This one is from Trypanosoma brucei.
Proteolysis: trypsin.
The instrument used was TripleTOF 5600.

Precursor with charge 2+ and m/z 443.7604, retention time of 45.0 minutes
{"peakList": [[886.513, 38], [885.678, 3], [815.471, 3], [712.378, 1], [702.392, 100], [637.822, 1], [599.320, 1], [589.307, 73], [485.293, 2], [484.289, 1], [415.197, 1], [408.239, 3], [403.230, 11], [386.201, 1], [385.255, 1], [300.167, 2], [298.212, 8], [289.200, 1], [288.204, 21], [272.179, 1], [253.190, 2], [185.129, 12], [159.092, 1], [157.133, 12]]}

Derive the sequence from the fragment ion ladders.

Charge 2+ and m/z 443.7604 put the neutral mass of the precursor at 885.506 Da.

y series, read from the C-terminus, starting from water plus a proton (19.018):
y2 288.204: +269.186 = a gap that fits L/I + R (order open)
y3 403.230: +115.026 = D
y4 589.307: +186.077 = W
y5 702.392: +113.085 = L/I
y6 815.471: +113.079 = L/I
Subtracting the last y ion from MH+: 71.04 = A

b series, N-terminal residue first, counted from a proton (1.007):
b2 185.129: +184.122 = a gap that fits A + L/I (order open)
b3 298.212: +113.083 = L/I
b4 484.289: +186.077 = W
b5 599.320: +115.031 = D
Subtracting water and the last b ion from MH+: 269.18 = a gap that fits L/I + R (order open)

From these steps alone: ALLWD(269.186 Da). L is written for L/I.

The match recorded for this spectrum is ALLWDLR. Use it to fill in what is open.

269.186 = LR (calculated 269.185)
The peptide's calculated mass is 885.507 Da.

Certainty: 0.99
Peak assignments:
  157.133 a2
  159.092 imm. W
  185.129 b2
  272.179 internal LW-CO
  288.204 y2
  298.212 b3
  300.167 internal LW
  386.201 y3-NH3
  403.230 y3
  408.239 y6²⁺
  415.197 internal LWD
  484.289 b4
  589.307 y4
  599.320 b5
  702.392 y5
  815.471 y6
  886.513 precursor